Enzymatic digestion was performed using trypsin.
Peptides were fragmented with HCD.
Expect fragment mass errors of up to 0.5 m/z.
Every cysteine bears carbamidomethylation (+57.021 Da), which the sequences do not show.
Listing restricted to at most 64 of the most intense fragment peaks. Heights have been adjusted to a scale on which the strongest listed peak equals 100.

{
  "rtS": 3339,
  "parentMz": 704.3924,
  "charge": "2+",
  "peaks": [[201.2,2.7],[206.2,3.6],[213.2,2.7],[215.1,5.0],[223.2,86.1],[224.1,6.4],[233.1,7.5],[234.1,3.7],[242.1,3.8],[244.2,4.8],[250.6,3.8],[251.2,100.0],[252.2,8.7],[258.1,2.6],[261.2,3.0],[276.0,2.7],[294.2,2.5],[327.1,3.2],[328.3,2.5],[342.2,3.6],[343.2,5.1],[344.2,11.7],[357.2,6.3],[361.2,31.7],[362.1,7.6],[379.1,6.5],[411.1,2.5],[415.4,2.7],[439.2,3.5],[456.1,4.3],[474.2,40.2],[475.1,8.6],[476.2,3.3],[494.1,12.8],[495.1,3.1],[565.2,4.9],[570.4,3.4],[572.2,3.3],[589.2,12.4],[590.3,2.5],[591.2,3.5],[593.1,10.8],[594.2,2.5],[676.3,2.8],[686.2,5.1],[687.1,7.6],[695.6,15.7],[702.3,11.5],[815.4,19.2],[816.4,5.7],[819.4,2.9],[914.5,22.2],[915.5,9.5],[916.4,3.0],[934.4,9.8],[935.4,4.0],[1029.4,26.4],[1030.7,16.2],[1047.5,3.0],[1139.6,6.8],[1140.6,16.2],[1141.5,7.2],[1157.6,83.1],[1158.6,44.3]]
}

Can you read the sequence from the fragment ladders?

Precursor record: m/z 704.3924 | charge 2+ | neutral mass 1406.770 Da.

With water plus a proton (19.018) as the starting point, the y ladder from the C-terminus reads:
y2 361.2: +342.2 = a gap that fits R + W (order open)
y3 474.2: +113.0 = L/I
y4 589.2: +115.0 = D
y5 702.3: +113.1 = L/I
y6 815.4: +113.1 = L/I
y7 914.5: +99.1 = V
y8 1029.4: +114.9 = D
y9 1157.6: +128.2 = K/Q
End of the y ladder to MH+: 250.2 = a gap that fits H + L/I, or S + Y (order open)

b series, N-terminal residue first, counted from a proton (1.007):
b2 251.2: +250.2 = a gap that fits H + L/I, or S + Y (order open)
b3 379.1: +127.9 = K/Q
b4 494.1: +115.0 = D
b5 593.1: +99.0 = V
b7 819.4: +226.3 = a gap that fits E + P, or L/I + L/I (order open)
b8 934.4: +115.0 = D
b9 1047.5: +113.1 = L/I
Last b ion to MH+ minus water: 342.3 = a gap that fits R + W (order open)

Putting the steps together: [gap 250.2](K/Q)DVLLDL[gap 342.2]. This is not a full sequence. Mass does not tell L from I, so L stands for either.

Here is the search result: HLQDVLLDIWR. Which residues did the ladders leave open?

250.2 Da is HL, whose residues add up to 250.143.
342.2 Da is WR, whose residues add up to 342.180.
The whole peptide comes to 1406.767 Da, against 1406.770 measured.

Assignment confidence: 99%
Fragment matches: 223.2 is a2, 233.1 is b2-H2O, 251.2 is b2, 344.2 is y2-NH3, 361.2 is y2, 379.1 is b3, 456.1 is y3-H2O, 474.2 is y3, 475.1 is y3 13C, 494.1 is b4, 495.1 is b4 13C, 572.2 is y4-NH3, 589.2 is y4, 590.3 is y4 13C, 593.1 is b5, 594.2 is b5 13C, 695.6 is precursor-H2O^2, 702.3 is y5, 815.4 is y6, 816.4 is y6 13C, 819.4 is b7, 914.5 is y7, 915.5 is y7 13C, 934.4 is b8, 935.4 is b8 13C, 1029.4 is y8, 1047.5 is b9, 1139.6 is y9-H2O, 1140.6 is y9-NH3, 1141.5 is y9-NH3 13C, 1157.6 is y9, 1158.6 is y9 13C